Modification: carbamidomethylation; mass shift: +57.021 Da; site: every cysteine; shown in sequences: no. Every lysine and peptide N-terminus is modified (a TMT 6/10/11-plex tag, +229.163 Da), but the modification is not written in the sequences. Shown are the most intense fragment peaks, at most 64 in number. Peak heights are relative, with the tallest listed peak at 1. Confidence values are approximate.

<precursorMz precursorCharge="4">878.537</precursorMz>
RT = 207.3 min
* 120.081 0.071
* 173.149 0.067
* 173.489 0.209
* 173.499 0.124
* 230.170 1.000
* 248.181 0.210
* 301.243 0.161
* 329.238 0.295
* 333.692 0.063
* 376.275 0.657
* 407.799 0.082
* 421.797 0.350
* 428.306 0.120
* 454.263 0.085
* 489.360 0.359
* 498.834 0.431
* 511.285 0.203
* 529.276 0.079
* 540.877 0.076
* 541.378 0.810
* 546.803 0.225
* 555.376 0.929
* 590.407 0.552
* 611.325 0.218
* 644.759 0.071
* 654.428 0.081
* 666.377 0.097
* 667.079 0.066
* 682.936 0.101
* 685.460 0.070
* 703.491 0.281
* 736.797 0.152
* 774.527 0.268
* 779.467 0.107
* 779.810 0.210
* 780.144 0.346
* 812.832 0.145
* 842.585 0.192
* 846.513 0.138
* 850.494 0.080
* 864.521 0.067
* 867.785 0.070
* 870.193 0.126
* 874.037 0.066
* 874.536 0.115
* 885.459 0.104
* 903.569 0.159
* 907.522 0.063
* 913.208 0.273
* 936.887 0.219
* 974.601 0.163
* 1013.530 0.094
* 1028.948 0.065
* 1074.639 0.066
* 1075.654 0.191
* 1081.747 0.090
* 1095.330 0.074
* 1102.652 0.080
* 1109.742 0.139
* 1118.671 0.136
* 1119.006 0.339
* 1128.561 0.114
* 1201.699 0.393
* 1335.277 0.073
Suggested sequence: VVGKPGIPTGPIKFEEVTAEAITLK (prob. 99%)
Modifications: only the fixed ones; Formula: C152[13C]16H280N32[15N]4O43; Calculated mass: 3510.1248 Da; Share of listed intensity explained: 68%; Backbone bonds with an ion: 18 of 24; Neutral mass: 3510.119 Da; Order not fixed by the main ion series: G3-K4, P5-G6, P8-T9, P11-K13, F14-E15
Peak assignments:
120.081	Imm-F
230.170	cleaved tag
301.243	a1+
329.238	b1+
376.275	y1+
421.797	b4++
428.306	b2+
489.360	y2+
498.834	b6++
555.376	b7++
590.407	y3+
644.759	b13+++
654.428	b9++
682.936	b10++
703.491	y4+
736.797	b15+++
774.527	y5+
779.810	b16+++
780.144	b16+++ iso1
812.832	b17+++
842.585	b4+
846.513	b18+++
870.193	b19+++
874.037	parent-H2O++++
903.569	y6+
913.208	b20+++
936.887	b21+++
974.601	y7+
1075.654	y8+
1081.747	a7+
1102.652	y16++
1109.742	b7+
1201.699	y18++
1335.277	y21++

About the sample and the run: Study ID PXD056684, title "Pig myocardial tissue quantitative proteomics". Origin (species): Sus scrofa domesticus. Digestion: trypsin. MS instrument: Orbitrap Fusion | fragmentation: HCD.